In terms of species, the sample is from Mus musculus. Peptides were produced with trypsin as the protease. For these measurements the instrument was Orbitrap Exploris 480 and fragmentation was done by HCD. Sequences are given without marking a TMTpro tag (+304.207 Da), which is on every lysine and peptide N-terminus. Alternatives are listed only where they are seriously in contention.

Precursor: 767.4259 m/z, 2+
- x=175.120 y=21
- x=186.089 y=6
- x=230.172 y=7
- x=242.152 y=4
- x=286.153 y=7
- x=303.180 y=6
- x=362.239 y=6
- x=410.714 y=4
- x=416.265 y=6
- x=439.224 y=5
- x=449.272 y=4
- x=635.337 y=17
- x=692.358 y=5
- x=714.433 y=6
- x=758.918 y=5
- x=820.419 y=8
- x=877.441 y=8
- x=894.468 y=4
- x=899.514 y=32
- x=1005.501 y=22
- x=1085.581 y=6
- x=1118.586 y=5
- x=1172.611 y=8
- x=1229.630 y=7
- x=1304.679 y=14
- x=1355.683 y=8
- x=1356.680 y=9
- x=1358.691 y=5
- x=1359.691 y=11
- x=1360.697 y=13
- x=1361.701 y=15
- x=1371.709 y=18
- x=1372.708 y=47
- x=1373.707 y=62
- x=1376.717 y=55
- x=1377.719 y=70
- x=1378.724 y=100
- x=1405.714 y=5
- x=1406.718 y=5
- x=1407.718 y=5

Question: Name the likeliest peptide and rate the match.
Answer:
1. GSGEGQGQILQR - near certain, 99%

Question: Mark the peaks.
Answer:
175.120	y1
303.180	y2
416.265	y3
714.433	y6
899.514	y8
1085.581	y10
1172.611	y11
362.239	b1
449.272	b2
635.337	b4
692.358	b5
820.419	b6
877.441	b7
1005.501	b8
1118.586	b9
286.153	y2-NH3
758.918	precursor-NH3^2+